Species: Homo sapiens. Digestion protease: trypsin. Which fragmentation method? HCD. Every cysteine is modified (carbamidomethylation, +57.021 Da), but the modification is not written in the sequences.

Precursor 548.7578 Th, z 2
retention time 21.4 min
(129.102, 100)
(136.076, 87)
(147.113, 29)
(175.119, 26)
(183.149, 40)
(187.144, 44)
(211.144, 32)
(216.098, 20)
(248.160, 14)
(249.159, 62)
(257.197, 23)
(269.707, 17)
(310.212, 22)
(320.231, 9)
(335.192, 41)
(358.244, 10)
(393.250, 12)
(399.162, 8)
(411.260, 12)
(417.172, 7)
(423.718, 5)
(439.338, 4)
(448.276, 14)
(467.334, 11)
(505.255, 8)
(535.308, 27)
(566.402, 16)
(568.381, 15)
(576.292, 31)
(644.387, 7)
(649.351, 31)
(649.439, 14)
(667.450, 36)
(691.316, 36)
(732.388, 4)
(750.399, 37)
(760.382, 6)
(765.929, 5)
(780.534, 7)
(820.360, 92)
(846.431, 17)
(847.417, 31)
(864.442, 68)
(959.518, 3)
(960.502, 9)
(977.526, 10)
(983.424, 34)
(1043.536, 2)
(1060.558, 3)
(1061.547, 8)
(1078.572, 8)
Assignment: LYEDAQMAR
Estimated confidence: 99%
Calculated mass: 1095.5019 Da
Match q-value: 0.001
Observed mass: 1095.501 Da
Peak identities:
820.360  y7
136.076  imm(Y)
249.159  a2
691.316  y6
983.424  y8
576.292  y5
175.119  y1
505.255  y4